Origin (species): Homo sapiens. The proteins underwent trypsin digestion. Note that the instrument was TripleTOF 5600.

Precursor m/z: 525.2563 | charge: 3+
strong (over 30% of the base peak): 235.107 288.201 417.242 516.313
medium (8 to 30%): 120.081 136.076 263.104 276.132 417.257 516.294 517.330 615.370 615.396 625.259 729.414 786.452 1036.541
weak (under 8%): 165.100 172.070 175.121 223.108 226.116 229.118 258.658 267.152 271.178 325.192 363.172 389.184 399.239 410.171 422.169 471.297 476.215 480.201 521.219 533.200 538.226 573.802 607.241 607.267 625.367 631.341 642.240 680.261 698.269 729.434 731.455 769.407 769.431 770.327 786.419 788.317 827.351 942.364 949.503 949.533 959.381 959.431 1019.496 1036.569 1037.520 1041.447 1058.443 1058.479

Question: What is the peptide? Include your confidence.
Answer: DFFQSYGNVVELR (0.99)

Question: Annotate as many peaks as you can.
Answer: 120.081 immonium F, 136.076 immonium Y, 172.070 internal-GN, 175.121 y1, 229.118 internal-VE, 235.107 a2, 258.658 y4++, 263.104 b2, 271.178 y2-NH3, 276.132 internal-FQ, 288.201 y2, 399.239 y3-H2O, 410.171 b3, 417.242 y3, 516.313 y4, 538.226 b4, 573.802 y10-H2O++, 607.241 b5-H2O, 615.370 y5, 625.259 b5, 729.434 y6, 769.431 y7-NH3, 770.327 b6-H2O, 786.452 y7, 788.317 b6, 827.351 b7-H2O, 942.364 b8-NH3, 949.503 y8, 959.381 b8, 1019.496 y9-NH3, 1036.541 y9, 1041.447 b9-NH3, 1058.443 b9

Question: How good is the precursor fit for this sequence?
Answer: The expected m/z is 525.2597, making the error -6.5 ppm.